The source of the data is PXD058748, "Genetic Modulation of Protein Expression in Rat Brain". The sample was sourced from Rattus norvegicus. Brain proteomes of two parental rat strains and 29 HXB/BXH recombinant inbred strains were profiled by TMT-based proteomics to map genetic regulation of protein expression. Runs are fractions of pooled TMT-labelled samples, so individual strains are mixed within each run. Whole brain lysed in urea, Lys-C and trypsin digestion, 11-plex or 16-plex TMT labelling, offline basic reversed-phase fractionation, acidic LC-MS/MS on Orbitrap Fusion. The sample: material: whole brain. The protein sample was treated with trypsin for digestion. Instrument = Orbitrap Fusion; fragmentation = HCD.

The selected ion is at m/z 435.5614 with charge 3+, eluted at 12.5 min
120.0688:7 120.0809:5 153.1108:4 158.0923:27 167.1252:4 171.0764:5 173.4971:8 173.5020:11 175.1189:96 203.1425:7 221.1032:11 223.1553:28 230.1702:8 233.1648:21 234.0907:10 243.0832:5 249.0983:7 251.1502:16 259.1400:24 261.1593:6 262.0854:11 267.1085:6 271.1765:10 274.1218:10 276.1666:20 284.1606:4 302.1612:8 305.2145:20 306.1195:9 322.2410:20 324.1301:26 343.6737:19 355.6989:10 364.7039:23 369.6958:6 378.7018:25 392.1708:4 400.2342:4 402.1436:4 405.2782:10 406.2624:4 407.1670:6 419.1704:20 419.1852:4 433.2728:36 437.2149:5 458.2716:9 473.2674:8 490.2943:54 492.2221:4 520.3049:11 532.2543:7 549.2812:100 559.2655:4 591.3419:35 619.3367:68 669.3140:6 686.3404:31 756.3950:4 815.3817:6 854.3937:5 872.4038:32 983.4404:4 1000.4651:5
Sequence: (+304.21)-QGEHIC(+57.02)TR
Certainty: confident, 99%
Mods: a TMTpro tag on the N-terminus and carbamidomethylation on C6
Chemical formula: C47[13C]7H90N16[15N]2O17S
Monoisotopic mass: 1303.6628 Da
Mass error: -0.3 ppm
Residues whose order the peaks leave open: I5-C6
Interpreted peaks: y1 +R (175.1189); y2 +T (276.1666); y4 +IC(+57.02) (549.2812); y5 +H (686.3404); y5++ (343.6737); y6 +E (815.3817); y7 +G (872.4038); b1 +(+304.21)-Q (433.2728); b2 +G (490.2943); b3 +E (619.3367); b4 +H (756.3950); b4++ (378.7018); y1-NH3 (158.0923); y2-NH3 (259.1400); y3-NH3 (419.1704); y4-NH3 (532.2543); y5-NH3 (669.3140); y7-H2O (854.3937); b2-NH3 (473.2674); b4-H2O++ (369.6958); a1 (405.2782); a3 (591.3419); internal HI-CO (223.1553); internal C(+57.02)T-CO (234.0907); internal EH-H2O (249.0983); internal HI (251.1502); internal C(+57.02)T (262.0854); internal EH (267.1085); internal IC(+57.02) (274.1218); internal GEH-H2O (306.1195); internal GEH (324.1301); internal GEHI (437.2149); whole tag (305.2145)